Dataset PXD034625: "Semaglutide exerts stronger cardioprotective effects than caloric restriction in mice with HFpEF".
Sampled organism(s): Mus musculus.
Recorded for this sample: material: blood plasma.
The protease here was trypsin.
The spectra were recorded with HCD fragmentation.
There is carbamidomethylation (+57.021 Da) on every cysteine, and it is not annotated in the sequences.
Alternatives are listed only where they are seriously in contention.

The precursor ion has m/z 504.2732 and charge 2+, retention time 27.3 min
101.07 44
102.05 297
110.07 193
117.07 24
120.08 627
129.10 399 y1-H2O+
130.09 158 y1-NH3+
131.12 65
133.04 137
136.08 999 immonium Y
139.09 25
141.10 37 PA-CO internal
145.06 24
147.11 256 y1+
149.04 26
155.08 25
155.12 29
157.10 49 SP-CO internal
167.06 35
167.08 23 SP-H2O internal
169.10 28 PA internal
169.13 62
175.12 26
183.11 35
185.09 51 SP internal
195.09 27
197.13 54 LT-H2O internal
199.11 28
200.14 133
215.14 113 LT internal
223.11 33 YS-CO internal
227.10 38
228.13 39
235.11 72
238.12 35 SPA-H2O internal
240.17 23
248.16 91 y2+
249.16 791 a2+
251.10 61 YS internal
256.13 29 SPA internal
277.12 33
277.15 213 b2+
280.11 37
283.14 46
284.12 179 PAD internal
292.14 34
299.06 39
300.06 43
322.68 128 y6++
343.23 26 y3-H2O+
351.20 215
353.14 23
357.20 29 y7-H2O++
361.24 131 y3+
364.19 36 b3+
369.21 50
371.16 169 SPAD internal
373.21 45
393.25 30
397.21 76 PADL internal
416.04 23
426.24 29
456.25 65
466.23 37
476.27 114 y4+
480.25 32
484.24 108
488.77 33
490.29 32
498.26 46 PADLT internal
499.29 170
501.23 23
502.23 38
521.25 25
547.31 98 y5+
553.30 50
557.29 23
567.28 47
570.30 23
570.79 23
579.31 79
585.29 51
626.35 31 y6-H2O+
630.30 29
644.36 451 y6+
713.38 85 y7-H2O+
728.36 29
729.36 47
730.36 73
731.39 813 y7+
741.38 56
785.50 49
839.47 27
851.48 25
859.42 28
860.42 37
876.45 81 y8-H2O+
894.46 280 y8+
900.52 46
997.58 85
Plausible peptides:
1. IYSPADLTK: 99%
Molecular formula: C46H74N10O15
Theoretical neutral mass: 1006.5335 Da
Precursor mass error: -1.7 ppm
Backbone bonds with an ion: 8 of 8
Precursor neutral mass: 1006.532 Da
Residues the ladder does not order: none